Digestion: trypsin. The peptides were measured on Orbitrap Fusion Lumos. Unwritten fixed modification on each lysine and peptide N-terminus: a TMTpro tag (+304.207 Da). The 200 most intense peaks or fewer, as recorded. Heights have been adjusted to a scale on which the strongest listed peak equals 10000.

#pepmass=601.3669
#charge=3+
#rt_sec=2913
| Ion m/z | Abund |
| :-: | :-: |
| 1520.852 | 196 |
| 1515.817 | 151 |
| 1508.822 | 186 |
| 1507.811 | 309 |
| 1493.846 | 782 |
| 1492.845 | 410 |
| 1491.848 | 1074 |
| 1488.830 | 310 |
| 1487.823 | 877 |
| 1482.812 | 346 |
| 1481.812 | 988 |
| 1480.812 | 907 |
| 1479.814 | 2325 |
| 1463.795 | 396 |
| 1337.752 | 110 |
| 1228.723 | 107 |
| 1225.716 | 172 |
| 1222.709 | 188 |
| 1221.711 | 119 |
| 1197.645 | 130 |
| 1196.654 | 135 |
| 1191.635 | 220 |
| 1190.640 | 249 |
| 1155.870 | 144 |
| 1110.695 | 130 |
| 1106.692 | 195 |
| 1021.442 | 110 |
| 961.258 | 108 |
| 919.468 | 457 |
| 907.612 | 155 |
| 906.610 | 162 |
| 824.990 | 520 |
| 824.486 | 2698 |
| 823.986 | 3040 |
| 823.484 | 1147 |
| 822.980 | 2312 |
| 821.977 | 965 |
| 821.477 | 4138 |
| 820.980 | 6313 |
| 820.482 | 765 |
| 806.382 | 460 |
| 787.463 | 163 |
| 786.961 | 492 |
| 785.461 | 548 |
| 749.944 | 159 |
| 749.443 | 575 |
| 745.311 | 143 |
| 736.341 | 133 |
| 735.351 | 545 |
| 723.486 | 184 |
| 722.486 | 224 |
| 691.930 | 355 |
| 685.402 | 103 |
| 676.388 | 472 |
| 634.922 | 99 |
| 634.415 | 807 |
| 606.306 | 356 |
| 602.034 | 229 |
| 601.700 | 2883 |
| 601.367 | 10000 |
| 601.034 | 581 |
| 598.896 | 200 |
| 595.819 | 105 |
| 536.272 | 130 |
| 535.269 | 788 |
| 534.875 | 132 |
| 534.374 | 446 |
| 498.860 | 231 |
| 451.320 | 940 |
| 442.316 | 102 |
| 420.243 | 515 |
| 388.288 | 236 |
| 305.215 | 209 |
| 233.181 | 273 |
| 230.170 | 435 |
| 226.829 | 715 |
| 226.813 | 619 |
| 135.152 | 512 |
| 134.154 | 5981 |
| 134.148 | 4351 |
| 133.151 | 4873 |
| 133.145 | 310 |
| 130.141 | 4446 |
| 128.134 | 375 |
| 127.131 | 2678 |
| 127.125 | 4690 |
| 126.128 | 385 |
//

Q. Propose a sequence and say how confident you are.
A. DDAEALKK [secure]

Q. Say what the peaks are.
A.
mz,ion
126.128,tag reporter
127.125,tag reporter
127.131,tag reporter
128.134,tag reporter
130.141,tag reporter
133.145,tag reporter
133.151,tag reporter
134.148,tag reporter
134.154,tag reporter
135.152,tag reporter
305.215,intact tag
420.243,b1
442.316,y2^2+
451.320,y1
498.860,y3^2+
534.374,y4^2+
534.875,y4^2+ isotope
535.269,b2
536.272,b2 isotope
598.896,y5^2+
601.367,precursor^3+
601.700,precursor^3+ isotope
602.034,precursor^3+ 2nd isotope
606.306,b3
634.415,y6^2+
634.922,y6^2+ isotope
676.388,b7^2+
691.930,y7^2+
735.351,b4
806.382,b5
919.468,b6